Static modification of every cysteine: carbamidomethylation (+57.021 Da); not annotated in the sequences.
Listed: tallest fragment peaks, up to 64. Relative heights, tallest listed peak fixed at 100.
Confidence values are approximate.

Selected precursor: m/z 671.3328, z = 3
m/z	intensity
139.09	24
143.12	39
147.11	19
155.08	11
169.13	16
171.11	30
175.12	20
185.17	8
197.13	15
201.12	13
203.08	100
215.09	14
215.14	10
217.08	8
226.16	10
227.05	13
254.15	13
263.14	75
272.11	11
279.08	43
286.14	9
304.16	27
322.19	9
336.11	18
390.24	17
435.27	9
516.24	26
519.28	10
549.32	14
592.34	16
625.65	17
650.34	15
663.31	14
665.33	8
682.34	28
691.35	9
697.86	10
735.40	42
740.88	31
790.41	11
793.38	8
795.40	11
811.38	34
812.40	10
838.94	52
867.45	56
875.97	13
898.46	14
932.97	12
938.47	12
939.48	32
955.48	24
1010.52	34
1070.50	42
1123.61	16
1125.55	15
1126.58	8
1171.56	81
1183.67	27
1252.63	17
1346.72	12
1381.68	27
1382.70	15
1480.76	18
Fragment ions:
- 147.11: y1 +K
- 390.24: y4 +GSV
- 519.28: y5 +E
- 682.34: y6 +Y
- 811.38: y7 +E
- 939.48: y8 +K
- 1010.52: y9 +A
- 1123.61: y10 +L
- 1381.68: y12 +EE
- 691.35: y12²⁺
- 1480.76: y13 +V
- 740.88: y13²⁺
- 790.41: y14²⁺ +V
- 838.94: y15²⁺ +P
- 867.45: y16²⁺ +G
- 932.97: y17²⁺ +M
- 279.08: b2 +M(+15.99)M
- 336.11: b3 +G
- 793.38: y7-H2O
- 215.09: b2-CH4SO
- 272.11: b3-CH4SO
- 938.47: b9-CH4SO
- 665.33: parent-H2O³⁺
- 254.15: internal-GPV
Match: M(+15.99)MGPVVEELAKEYEGSVK
Confidence: 0.80
Other contenders: MM(+15.99)GPVVEELAKEYEGSVK (0.15)
Precursor neutral mass: 2010.977 Da

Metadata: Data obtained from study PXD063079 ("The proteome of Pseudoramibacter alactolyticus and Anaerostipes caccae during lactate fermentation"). Species in the dataset: Anaerostipes caccae and Pseudoramibacter alactolyticus. Sample details: material: cells; time: mid-exponential phase. The sample was digested using trypsin. The fragmentation method was HCD, and the measurements were made on Q Exactive.